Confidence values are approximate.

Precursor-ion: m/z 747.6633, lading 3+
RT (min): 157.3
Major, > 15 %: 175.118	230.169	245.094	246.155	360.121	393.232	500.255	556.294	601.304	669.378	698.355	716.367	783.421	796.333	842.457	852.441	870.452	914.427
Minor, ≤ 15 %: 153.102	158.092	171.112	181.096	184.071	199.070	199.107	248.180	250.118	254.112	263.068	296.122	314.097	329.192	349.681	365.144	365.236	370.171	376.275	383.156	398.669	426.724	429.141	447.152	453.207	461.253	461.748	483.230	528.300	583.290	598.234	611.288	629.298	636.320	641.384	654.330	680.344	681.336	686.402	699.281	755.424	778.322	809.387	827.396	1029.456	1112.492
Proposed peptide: (tmt)-YYLNSPM(ox)DSEPTGNT(ph)AR
Match probability: 99%
PTMs: a TMT 6/10/11-plex tag on the N-terminus, oxidation on M7 and phosphorylation on T15; Molecular formula: C89[13C]4H143N23[15N]O36PS; Calculated monoisotopic mass: 2239.9660 Da; Backbone bonds with an ion: 10 of 16; From protein: Uncharacterized protein (CHLRE_02g092800v5, A8I9F3); Species: Chlamydomonas reinhardtii
Ions assigned: y1 (175.118); y2 (246.155); y5 (598.234); y6 (699.281); y7 (796.333); y7(2+) (398.669); b1 (393.232); b2 (556.294); b3 (669.378); b4 (783.421); b5 (870.452); y1-NH3 (158.092); y3-H3PO4 (329.192); y5-H3PO4 (500.255); y6-H3PO4 (601.304); y7-H3PO4 (698.355); y7-H2O (778.322); y7-H3PO4(2+) (349.681); y8-H3PO4 (827.396); y9-H3PO4 (914.427); y10-H3PO4 (1029.456); b5-H2O (852.441); a1 (365.236); a2 (528.300); a3 (641.384); a4 (755.424); a5 (842.457); internal PT-CO (171.112); internal PT-H2O (181.096); internal PT (199.107); internal PM(ox) (245.094); internal M(ox)D (263.068); internal PM(ox)D (360.121); internal PTGN (370.171); internal SPM(ox)D (447.152); intact tag (230.169)

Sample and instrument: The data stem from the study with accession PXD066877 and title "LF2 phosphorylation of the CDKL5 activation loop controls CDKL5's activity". Sample species: Chlamydomonas reinhardtii. Conditions of this sample: method: TMT 6-plex, Q Exactive Plus. Digested with trypsin. Fragmentation: HCD.